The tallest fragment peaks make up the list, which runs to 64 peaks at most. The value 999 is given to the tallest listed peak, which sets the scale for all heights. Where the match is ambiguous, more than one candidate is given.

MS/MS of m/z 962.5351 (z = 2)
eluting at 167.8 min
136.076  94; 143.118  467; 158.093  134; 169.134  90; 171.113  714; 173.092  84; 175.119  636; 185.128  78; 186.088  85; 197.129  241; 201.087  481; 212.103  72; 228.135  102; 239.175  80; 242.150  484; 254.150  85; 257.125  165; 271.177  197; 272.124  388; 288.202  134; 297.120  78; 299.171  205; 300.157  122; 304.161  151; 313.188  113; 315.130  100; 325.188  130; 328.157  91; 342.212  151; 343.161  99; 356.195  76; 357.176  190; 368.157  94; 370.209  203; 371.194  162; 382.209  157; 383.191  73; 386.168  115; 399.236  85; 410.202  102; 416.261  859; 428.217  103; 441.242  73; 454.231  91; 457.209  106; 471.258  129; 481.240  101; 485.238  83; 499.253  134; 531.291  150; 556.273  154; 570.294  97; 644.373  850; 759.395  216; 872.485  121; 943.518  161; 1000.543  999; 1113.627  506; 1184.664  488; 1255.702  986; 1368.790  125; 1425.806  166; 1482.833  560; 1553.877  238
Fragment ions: 143.118: a2; 158.093: y1-NH3; 171.113: b2; 173.092: int AE-CO; 175.119: y1; 185.128: int IA; 186.088: int AGG; 201.087: int AE; 228.135: int GGI; 242.150: b3; 271.177: y2-NH3; 272.124: int AEA; 288.202: y2; 299.171: int AGGI; 300.157: int VAE; 313.188: int GIAA; 315.130: int EAGG; 357.176: int LDQ; 371.194: b4; 399.236: y3-NH3; 416.261: y3; 471.258: a6; 481.240: b6-H2O; 499.253: b6; 531.291: y4; 556.273: b7; 644.373: y5; 759.395: y6; 872.485: y7; 943.518: y8; 1000.543: y9; 1113.627: y10; 1184.664: y11; 1255.702: y12; 1368.790: y13; 1425.806: y14; 1482.833: y15; 1553.877: y16
Rank 1: AVAEAGGIAALGALDLDQLR, 0.99
Modified residues: none
Calculated monoisotopic mass: 1923.0425 Da
Precursor error: +6.8 ppm
Intensity explained: 80%
Backbone bonds with an ion: 18 of 19
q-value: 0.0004
Precursor neutral mass: 1923.056 Da

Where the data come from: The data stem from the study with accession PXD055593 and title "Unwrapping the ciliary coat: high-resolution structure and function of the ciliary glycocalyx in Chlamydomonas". The sample analysed here came from Chlamydomonas reinhardtii. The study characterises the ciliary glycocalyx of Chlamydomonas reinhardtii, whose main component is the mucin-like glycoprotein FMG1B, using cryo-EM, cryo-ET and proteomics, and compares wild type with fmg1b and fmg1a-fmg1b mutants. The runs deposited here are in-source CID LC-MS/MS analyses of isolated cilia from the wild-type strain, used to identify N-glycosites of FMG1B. Experimental condition: strain: M32; genotype: wild type; material: isolated cilia. Proteins were digested with trypsin. Fragmentation: HCD; instrument: Q Exactive HF.